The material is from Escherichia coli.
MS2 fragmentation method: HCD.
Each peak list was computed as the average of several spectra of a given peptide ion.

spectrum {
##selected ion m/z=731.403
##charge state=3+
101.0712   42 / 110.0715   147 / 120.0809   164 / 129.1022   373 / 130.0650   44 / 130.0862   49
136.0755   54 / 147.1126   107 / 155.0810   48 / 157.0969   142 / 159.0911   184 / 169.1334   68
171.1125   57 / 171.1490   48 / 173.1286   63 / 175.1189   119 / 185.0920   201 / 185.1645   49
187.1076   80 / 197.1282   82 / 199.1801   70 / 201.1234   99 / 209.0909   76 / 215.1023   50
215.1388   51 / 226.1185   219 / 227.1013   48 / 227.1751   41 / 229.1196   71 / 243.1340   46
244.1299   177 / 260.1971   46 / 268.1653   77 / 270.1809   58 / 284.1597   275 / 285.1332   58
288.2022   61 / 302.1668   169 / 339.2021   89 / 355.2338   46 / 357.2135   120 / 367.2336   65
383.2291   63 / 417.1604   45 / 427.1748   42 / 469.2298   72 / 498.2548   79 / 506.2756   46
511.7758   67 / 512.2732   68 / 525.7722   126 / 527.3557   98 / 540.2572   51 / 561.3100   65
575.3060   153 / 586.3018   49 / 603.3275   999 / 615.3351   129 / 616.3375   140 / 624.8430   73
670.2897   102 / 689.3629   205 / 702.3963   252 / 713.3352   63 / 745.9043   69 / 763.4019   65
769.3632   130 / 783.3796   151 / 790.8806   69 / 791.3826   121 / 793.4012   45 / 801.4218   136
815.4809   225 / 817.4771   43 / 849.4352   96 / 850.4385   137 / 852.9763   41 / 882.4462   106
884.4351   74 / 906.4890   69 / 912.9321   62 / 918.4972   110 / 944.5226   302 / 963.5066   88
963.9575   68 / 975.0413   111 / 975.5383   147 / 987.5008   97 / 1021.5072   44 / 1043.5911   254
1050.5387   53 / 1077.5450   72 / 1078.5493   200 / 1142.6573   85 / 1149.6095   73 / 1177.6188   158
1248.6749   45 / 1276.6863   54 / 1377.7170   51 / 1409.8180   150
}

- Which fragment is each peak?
  y1 175.12
y4 506.28
y5 603.33
y5 2+ 302.17
y6 702.40
y7 815.48
y8 944.52
y9 1043.59
y10 1142.66
y13 1409.82
y16 2+ 852.98
y17 2+ 918.50
y18 2+ 975.04
b2 244.13
b3 357.21
b7 783.38
b9 2+ 469.23
b10 1050.54
b10 2+ 525.77
b11 1149.61
b11 2+ 575.31
b12 1248.67
b12 2+ 624.84
b13 1377.72
b13 2+ 689.36
b14 2+ 745.90
y5-NH3 586.30
b2-H2O 226.12
b2-NH3 227.10
b3-H2O 339.20
internal PG 155.08
internal VP-CO 169.13
internal GL 171.11
internal VT-CO 173.13
internal VP 197.13
internal VT 201.12
internal EL-CO 215.14
internal VE 229.12
internal EL 243.13
internal PGL 268.17
internal GLV 270.18
internal PGLV 367.23
internal MASH 427.17
imm(H) 110.07
y18 2+ 13C 975.54

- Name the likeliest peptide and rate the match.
  * DKLMASHPGLVVELVPMVTR [very strong]

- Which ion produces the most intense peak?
  m/z 603.3275: y5, the last 5 residues (PMVTR), charge 1+.